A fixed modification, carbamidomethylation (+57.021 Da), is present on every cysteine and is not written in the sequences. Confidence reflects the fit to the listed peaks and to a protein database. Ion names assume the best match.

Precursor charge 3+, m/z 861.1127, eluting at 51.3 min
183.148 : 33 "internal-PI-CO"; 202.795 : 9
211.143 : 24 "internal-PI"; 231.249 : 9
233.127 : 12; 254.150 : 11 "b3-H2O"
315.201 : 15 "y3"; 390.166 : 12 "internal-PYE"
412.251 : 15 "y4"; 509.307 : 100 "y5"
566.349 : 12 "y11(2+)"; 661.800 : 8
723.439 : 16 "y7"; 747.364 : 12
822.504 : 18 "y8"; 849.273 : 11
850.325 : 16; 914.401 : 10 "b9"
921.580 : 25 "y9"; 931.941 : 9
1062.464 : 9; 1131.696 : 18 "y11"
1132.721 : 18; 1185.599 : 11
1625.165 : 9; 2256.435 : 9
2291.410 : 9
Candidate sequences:
  ASIAEEPSEM[Oxidation]PYEPIVVTIPPPAK: 0.90
Mods: oxidation on M10 | Formula: C117H185N25O38S | Theoretical neutral mass: 2580.3033 Da | Precursor mass error: +5.0 ppm | Explained intensity: 67% | Bond coverage: 8 of 23 | Source protein: Ankyrin repeat and KH domain-containing protein mask-1 (mask-1, Q21920) | Observed mass: 2580.316 Da

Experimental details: Organism: Caenorhabditis elegans. Sample details: material: embryos; treatment: heat stress (26 °C); extract: GFP-Trap immunoprecipitation. Enzyme: trypsin. Fragmentation: HCD; instrument: Orbitrap Exploris 480.